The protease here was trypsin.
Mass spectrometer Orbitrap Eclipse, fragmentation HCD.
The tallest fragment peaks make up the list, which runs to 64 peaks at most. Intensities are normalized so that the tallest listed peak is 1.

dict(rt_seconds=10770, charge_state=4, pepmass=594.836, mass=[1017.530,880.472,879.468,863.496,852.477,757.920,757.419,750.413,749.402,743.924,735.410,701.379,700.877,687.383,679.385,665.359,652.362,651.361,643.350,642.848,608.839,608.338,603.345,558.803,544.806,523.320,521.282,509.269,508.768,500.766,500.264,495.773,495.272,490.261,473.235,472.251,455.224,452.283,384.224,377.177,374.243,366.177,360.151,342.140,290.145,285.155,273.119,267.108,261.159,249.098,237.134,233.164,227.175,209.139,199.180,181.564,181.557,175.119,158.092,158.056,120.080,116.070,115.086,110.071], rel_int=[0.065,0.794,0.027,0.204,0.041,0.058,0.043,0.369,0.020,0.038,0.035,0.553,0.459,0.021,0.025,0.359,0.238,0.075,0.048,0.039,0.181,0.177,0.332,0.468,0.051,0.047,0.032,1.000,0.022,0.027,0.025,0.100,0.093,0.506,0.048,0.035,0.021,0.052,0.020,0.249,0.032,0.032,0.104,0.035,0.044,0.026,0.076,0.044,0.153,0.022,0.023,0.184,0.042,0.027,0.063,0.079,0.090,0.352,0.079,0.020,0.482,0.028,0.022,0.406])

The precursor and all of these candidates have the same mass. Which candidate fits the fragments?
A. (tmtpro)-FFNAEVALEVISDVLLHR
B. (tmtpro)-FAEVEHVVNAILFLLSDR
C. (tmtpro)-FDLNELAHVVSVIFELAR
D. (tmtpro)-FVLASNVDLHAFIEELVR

B, sequence (tmtpro)-FAEVEHVVNAILFLLSDR. b and y ion matches: 2 for A, 18 for B, 2 for C and 2 for D.

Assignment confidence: confident, 99%
Assignments:
175.119 → y1 +R
290.145 → y2 +D
377.177 → y3 +S
490.261 → y4 +L
603.345 → y5 +L
750.413 → y6 +F
863.496 → y7 +L
452.283 → b1 +(tmtpro)-F
523.320 → b2 +A
652.362 → b3 +E
880.472 → b5 +VE
1017.530 → b6 +H
509.269 → b6²⁺
558.803 → b7²⁺ +V
608.338 → b8²⁺ +V
665.359 → b9²⁺ +N
700.877 → b10²⁺ +A
757.419 → b11²⁺ +I
158.092 → y1-NH3
273.119 → y2-NH3
360.151 → y3-NH3
472.251 → y4-H2O
473.235 → y4-NH3
500.264 → b6-H2O²⁺
852.477 → a5
199.180 → int(IL-CO)
209.139 → int(HV-CO)
227.175 → int(IL)
233.164 → int(LF-CO)
237.134 → int(HV)
249.098 → int(EH-H2O)
261.159 → int(LF)
267.108 → int(EH)
285.155 → int(VNA)
366.177 → int(VEH)
374.243 → int(ILF)
384.224 → int(VVNA)
110.071 → imm. H
120.080 → imm. F
500.766 → b6-H2O²⁺ 13C
608.839 → b8²⁺ 13C
701.379 → b10²⁺ 13C
757.920 → b11²⁺ 13C